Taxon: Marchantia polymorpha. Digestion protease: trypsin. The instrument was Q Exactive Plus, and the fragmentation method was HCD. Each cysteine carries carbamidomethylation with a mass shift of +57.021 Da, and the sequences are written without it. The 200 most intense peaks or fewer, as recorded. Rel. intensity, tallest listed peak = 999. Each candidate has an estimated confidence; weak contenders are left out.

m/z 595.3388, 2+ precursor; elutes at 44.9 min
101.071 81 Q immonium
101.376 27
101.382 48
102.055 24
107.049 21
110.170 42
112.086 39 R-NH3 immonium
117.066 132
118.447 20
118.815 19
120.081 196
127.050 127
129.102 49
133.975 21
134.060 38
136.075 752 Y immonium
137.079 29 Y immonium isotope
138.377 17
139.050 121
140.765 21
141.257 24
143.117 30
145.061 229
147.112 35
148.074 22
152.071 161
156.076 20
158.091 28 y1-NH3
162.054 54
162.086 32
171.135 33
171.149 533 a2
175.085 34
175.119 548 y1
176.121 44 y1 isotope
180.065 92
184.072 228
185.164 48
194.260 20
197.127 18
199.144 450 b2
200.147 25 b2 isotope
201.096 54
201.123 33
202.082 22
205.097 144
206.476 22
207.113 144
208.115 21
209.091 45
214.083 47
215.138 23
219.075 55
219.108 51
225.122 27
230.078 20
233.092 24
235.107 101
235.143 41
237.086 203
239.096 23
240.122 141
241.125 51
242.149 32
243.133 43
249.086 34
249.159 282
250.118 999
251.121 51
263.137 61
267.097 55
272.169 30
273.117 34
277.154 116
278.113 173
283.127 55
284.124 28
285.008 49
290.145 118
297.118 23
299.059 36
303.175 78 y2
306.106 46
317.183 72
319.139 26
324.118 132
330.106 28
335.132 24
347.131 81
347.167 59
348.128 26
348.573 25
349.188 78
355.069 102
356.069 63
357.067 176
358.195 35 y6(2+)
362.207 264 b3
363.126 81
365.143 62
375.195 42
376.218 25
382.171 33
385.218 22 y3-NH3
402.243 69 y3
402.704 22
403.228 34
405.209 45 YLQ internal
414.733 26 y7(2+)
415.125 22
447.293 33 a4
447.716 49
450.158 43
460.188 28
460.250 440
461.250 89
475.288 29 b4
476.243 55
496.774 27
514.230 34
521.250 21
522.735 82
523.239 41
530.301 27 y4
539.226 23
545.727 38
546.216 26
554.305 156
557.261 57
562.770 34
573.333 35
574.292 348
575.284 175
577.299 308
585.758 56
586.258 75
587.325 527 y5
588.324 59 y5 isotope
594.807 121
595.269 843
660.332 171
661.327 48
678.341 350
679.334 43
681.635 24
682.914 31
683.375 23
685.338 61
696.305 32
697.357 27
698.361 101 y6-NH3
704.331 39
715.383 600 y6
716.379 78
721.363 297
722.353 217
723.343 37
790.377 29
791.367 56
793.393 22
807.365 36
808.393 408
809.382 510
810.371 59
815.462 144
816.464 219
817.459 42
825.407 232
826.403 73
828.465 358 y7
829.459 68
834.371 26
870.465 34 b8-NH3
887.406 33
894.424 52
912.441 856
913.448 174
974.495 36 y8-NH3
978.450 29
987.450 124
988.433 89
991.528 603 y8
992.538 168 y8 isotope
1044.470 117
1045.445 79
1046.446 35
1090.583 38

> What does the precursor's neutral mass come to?
The expression (m/z − 1.00728) × 2 evaluates to 1188.663 Da.

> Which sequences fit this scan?
VVYLQGQVQR (prob. 99%)

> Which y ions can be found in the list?
y1, y2, y3, y4, y5, y6, y7 and y8.

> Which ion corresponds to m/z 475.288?
The signal at m/z 475.288 corresponds to b4, namely the first 4 residues (VVYL), charge 1+.

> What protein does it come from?
XS domain-containing protein (AXG93_4368s1930, A0A176VZC0), residues 818 to 827; it is shared, with other genes numbering 1.